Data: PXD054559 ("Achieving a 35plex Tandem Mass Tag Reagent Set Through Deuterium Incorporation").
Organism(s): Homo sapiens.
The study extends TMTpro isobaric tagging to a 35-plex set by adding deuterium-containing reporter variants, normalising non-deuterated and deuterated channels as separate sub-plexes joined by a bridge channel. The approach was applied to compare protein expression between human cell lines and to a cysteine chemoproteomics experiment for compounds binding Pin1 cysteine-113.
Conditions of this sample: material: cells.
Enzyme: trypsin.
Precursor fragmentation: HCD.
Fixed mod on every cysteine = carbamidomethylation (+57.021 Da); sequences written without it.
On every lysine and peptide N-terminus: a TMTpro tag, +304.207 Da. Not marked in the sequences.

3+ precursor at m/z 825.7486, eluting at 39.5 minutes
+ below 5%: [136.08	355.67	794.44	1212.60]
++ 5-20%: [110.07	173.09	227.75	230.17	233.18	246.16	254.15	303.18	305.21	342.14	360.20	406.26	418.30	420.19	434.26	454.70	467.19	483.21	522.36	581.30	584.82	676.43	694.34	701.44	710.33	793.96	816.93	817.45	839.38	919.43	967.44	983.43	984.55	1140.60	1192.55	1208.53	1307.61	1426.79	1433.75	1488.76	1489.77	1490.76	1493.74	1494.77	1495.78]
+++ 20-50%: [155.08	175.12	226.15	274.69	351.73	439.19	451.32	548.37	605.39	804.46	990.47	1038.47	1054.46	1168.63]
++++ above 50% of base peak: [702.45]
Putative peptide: M[Oxidation]EEESGAPGVPSGN[Ammonia-loss]GAPGPK, 0.70
Explained peaks: {"155.08": "int. PG", "254.15": "int. PGV", "274.69": "y2++", "305.21": "intact tag", "351.73": "y4++", "451.32": "y1", "467.19": "int. PSGN[Ammonia-loss]GA", "548.37": "y2", "581.30": "b2", "584.82": "y10++", "605.39": "y3", "702.45": "y4", "710.33": "b3", "839.38": "b4", "919.43": "b6-CH4SO", "983.43": "b6", "984.55": "y8", "990.47": "b7-CH4SO", "1054.46": "b7", "1168.63": "y10", "1208.53": "b9", "1307.61": "b10"}